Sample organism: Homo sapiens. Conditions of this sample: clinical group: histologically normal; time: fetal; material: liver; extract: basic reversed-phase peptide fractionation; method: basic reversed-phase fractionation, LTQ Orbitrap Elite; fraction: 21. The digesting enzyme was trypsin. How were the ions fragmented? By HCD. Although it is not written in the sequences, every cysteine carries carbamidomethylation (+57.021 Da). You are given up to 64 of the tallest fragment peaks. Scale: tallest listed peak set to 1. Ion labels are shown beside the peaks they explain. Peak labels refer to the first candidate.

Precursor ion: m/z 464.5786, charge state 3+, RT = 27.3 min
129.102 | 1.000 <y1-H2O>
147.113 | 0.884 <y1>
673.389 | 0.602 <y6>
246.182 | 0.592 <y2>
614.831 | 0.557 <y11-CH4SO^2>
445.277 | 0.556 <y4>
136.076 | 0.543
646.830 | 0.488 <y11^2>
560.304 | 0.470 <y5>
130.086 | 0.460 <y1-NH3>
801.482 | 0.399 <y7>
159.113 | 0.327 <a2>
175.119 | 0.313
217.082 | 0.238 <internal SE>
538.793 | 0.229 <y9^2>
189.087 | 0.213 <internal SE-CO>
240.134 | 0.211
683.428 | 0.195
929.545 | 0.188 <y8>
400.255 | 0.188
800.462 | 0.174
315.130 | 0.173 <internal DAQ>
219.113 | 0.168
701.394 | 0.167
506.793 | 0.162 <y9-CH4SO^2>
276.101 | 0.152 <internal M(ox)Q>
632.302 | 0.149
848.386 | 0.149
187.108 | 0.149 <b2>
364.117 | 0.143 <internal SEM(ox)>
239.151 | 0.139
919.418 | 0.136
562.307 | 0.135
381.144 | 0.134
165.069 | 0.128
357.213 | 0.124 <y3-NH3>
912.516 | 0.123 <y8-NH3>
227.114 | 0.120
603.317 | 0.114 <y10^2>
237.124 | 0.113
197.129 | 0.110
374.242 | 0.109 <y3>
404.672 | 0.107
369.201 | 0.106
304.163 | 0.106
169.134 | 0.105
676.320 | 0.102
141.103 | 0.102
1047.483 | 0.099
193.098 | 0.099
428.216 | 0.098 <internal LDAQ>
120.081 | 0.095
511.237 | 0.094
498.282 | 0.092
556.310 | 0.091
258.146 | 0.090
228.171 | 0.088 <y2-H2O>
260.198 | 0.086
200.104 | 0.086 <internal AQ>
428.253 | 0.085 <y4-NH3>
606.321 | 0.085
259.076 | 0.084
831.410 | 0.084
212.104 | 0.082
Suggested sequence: VSEM(ox)QKLDAQVK
Assignment confidence: secure
PTMs: oxidation on M4
Elemental formula: C58H102N16O21S
Precursor error: +1.0 ppm
Source protein: Dolichyl-diphosphooligosaccharide--protein glycosyltransferase subunit 1 (RPN1, P04843)
Residues: 548-559
Precursor neutral mass: 1390.714 Da